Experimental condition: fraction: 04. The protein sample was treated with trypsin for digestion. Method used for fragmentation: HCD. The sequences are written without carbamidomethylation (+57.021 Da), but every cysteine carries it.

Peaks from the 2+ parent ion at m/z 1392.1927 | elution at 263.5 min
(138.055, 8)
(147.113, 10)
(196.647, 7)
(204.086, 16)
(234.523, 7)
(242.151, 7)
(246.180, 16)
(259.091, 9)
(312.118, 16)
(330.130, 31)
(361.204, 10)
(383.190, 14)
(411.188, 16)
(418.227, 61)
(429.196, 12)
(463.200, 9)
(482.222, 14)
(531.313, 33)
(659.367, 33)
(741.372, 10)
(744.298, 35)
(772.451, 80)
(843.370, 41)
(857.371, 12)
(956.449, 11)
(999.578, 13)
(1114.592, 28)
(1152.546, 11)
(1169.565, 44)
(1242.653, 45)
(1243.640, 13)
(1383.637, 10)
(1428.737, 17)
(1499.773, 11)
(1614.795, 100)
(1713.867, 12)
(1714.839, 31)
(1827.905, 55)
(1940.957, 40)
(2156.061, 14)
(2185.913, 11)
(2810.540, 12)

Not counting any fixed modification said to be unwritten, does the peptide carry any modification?
No, none.

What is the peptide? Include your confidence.
- EEAVAEDVLNVDAWQDGAVLQIGDVK (99%)

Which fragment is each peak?
  1614.795 y15
  772.451 y7
  418.227 y4
  1827.905 y17
  1242.653 y12
  1169.565 b11
  843.370 b8
  744.298 b7
  659.367 y6
  531.313 y5
  330.130 b3
  1114.592 y11
  1428.737 y13
  246.180 y2
  411.188 b4-H2O
  312.118 b3-H2O
  482.222 b5-H2O
  999.578 y10
  1713.867 y16
  429.196 b4
  1499.773 y14
  1152.546 b11-NH3
  956.449 b9
  147.113 y1
  361.204 y3
  259.091 b2